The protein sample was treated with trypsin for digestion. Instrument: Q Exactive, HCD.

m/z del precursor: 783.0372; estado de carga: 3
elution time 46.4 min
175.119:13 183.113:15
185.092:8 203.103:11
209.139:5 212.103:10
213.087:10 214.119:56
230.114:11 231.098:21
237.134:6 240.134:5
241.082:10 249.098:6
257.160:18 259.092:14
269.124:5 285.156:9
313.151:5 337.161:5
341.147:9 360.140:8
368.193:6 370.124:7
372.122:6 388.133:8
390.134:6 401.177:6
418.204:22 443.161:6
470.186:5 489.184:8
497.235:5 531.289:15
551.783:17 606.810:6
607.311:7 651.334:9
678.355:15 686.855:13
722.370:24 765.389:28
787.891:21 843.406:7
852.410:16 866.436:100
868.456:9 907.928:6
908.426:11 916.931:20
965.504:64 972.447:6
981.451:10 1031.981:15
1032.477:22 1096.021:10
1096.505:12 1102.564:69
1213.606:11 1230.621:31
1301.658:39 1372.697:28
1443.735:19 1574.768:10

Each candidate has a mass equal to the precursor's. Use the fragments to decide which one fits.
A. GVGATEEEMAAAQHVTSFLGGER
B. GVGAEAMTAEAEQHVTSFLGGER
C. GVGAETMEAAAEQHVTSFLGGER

Candidate A. The number of matched b and y ions is 24 for A, 14 for B and 15 for C.

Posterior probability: 0.99
Ion assignments: 175.119 is y1, 203.103 is TE-CO internal, 209.139 is HV-CO internal, 212.103 is GAT-H2O internal, 213.087 is TE-H2O internal, 214.119 is b3, 230.114 is GAT internal, 231.098 is TE internal, 237.134 is HV internal, 241.082 is EE-H2O internal, 257.160 is a4, 259.092 is EE internal, 285.156 is b4, 337.161 is AQH internal, 360.140 is TEE internal, 368.193 is b5-H2O, 370.124 is EEE-H2O internal, 372.122 is EEM-H2O internal, 388.133 is EEE internal, 390.134 is EEM internal, 401.177 is y4-NH3, 418.204 is y4, 489.184 is TEEE internal, 497.235 is b6-H2O, 531.289 is y5, 551.783 is y10^2, 606.810 is y11-H2O^2, 607.311 is y11-H2O^2+i, 651.334 is y12^2, 678.355 is y6, 686.855 is y13^2, 722.370 is y14^2, 765.389 is y7, 787.891 is y15^2, 843.406 is y16-H2O^2, 852.410 is y16^2, 866.436 is y8, 907.928 is y17-H2O^2, 908.426 is y17-NH3^2, 916.931 is y17^2, 965.504 is y9, 972.447 is y18-H2O^2, 981.451 is y18^2, 1031.981 is y19^2, 1032.477 is y19^2+i, 1102.564 is y10, 1213.606 is y11-NH3, 1230.621 is y11, 1301.658 is y12, 1372.697 is y13, 1443.735 is y14, 1574.768 is y15